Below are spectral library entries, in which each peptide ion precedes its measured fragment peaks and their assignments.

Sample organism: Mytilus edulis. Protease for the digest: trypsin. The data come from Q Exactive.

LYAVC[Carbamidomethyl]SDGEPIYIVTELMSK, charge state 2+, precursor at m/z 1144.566
- 159.091 | 122
- 170.038 | 109
- 175.118 | 183
- 183.147 | 125
- 204.085 | 125
- 207.112 | 104
- 226.117 | 616
- 234.145 | 164 = y2
- 243.134 | 111 = EL internal
- 249.159 | 845 = a2
- 260.195 | 116
- 277.153 | 720 = b2
- 281.555 | 146
- 316.405 | 165
- 339.199 | 158
- 348.154 | 141 = y3-17
- 348.190 | 999 = b3
- 359.119 | 143
- 373.185 | 227
- 478.263 | 165 = y4
- 486.240 | 138
- 649.878 | 152
- 694.854 | 164
- 708.357 | 321 = y6
- 789.435 | 234
- 807.418 | 528 = y7
- 863.878 | 191
- 989.577 | 230
- 1083.564 | 270 = y9
- 1293.707 | 913 = y11
- 1294.693 | 273
- 1681.805 | 571 = b15
- 1841.853 | 314 = y16
- 1842.873 | 574
- 1998.151 | 199
Conf.: 0.99

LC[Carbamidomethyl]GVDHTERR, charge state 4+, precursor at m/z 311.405
- 86.097 | 999 = imm(L/I)
- 88.039 | 44 = imm(D)
- 90.001 | 57
- 102.001 | 58
- 110.071 | 568 = imm(H)
- 112.087 | 109 = imm(R-17)
- 113.071 | 40
- 116.017 | 113
- 116.071 | 40
- 127.050 | 57
- 129.102 | 474 = GV-28 internal
- 130.086 | 66
- 131.118 | 79
- 133.043 | 189 = imm(C(cam))
- 136.076 | 80
- 147.113 | 84
- 157.097 | 41 = GV internal
- 158.092 | 67 = y1-17
- 166.113 | 60 = y2(2+)
- 170.060 | 53
- 173.038 | 46
- 175.119 | 386 = y1
- 190.064 | 44 = C[Carbamidomethyl]G-28 internal
- 201.033 | 44
- 218.059 | 70 = C[Carbamidomethyl]G internal
- 225.098 | 53 = DH-28 internal
- 232.140 | 185
- 233.461 | 51 = y5(3+)
- 249.094 | 41
- 253.092 | 119 = DH internal
- 253.118 | 46
- 279.155 | 216
- 281.159 | 104 = y4(2+)
- 286.143 | 61
- 302.641 | 57
- 314.193 | 57 = y2-17
- 327.676 | 54
- 331.220 | 81 = y2
- 332.168 | 75
- 340.683 | 146 = y5-18(2+)
- 341.178 | 133 = y5-17(2+)
- 345.224 | 165
- 349.688 | 642 = y5(2+)
- 371.501 | 205
- 389.682 | 74
- 398.196 | 99 = y6-18(2+)
- 398.690 | 91 = y6-17(2+)
- 405.209 | 47
- 407.201 | 363 = y6(2+)
- 434.219 | 79
- 443.237 | 48 = y3-17
- 456.257 | 64
- 456.735 | 108 = y7(2+)
- 474.267 | 58
- 476.244 | 43 = y8-18(2+)
- 476.735 | 48 = y8-17(2+)
- 478.699 | 43
- 484.251 | 284
- 485.247 | 296 = y8(2+)
- 542.268 | 48
- 544.281 | 113 = y4-17
- 561.308 | 53 = y4
- 571.277 | 40
- 639.275 | 40
Conf.: 0.99

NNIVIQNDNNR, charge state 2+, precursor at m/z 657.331
- 92.107 | 11
- 101.071 | 10 = imm(Q)
- 113.034 | 10
- 142.061 | 32
- 167.044 | 58
- 170.055 | 19
- 175.118 | 83 = y1
- 184.071 | 209
- 185.164 | 52 = IV-28 internal
- 195.039 | 85
- 200.139 | 36 = NI-28 internal
- 201.098 | 98 = a2
- 211.082 | 14 = b2-18
- 212.047 | 12
- 212.066 | 250 = b2-17
- 213.159 | 50 = IV internal
- 228.133 | 29 = NI internal
- 229.092 | 999 = b2
- 230.076 | 29 = ND internal
- 237.133 | 19
- 242.149 | 13 = IQ internal
- 272.134 | 16 = y2-17
- 280.129 | 37
- 283.140 | 17
- 289.160 | 20 = y2
- 292.164 | 16
- 297.155 | 96
- 307.138 | 20
- 308.123 | 40
- 314.182 | 80 = a3
- 324.164 | 19 = b3-18
- 325.150 | 159 = b3-17
- 327.201 | 16 = NIV internal
- 342.177 | 583 = b3
- 379.194 | 11
- 386.178 | 16 = y3-17
- 396.220 | 59
- 403.204 | 248 = y3
- 424.218 | 35 = b4-17
- 441.243 | 86 = b4
- 518.231 | 57 = y4
- 549.310 | 11
- 615.240 | 39 = y5-17
- 632.272 | 181 = y5
- 641.572 | 10
- 742.321 | 65 = y6-18
- 743.307 | 134 = y6-17
- 760.192 | 14
- 760.331 | 416 = y6
- 838.369 | 14
- 856.395 | 72 = y7-17
- 873.415 | 828 = y7
- 955.448 | 80 = y8-17
- 972.483 | 835 = y8
- 982.465 | 43
- 1068.539 | 17 = y9-17
- 1085.570 | 165 = y9
Conf.: 0.99

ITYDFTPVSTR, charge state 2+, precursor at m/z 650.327
- 91.054 | 51
- 110.071 | 137
- 120.080 | 452 = imm(F)
- 129.102 | 314
- 130.086 | 90
- 136.075 | 920 = imm(Y)
- 142.122 | 229
- 143.117 | 103
- 147.112 | 133
- 152.106 | 49
- 159.091 | 77
- 169.133 | 126
- 171.112 | 158
- 173.127 | 234
- 175.118 | 335 = y1
- 185.054 | 121
- 187.143 | 501 = a2
- 197.128 | 170 = b2-18
- 199.179 | 97
- 201.122 | 42
- 204.133 | 147
- 213.086 | 128
- 215.138 | 335 = b2
- 217.136 | 93
- 237.122 | 321 = TY-28 internal
- 251.102 | 50 = YD-28 internal
- 263.101 | 49 = DF internal
- 265.116 | 86 = TY internal
- 269.221 | 87
- 279.095 | 171 = YD internal
- 284.196 | 105
- 303.212 | 520
- 334.137 | 115
- 342.127 | 132
- 346.170 | 48 = y3-17
- 363.196 | 109 = y3
- 380.143 | 186 = TYD internal
- 418.242 | 40
- 509.203 | 42
- 542.290 | 54 = y5-17
- 559.317 | 999 = y5
- 616.335 | 147
- 632.329 | 124
- 632.814 | 90
- 660.370 | 386 = y6
- 744.867 | 45
- 753.874 | 44
- 789.423 | 74 = y7-18
- 807.432 | 744 = y7
- 811.377 | 47
- 834.402 | 53
- 859.413 | 44
- 859.917 | 103
- 885.391 | 49
- 901.387 | 87
- 902.400 | 119
- 922.460 | 654 = y8
- 1014.481 | 45
- 1015.481 | 118
- 1074.483 | 40
- 1085.522 | 891 = y9
- 1186.567 | 322 = y10
- 1187.555 | 132
- 1203.541 | 44
Conf.: 0.90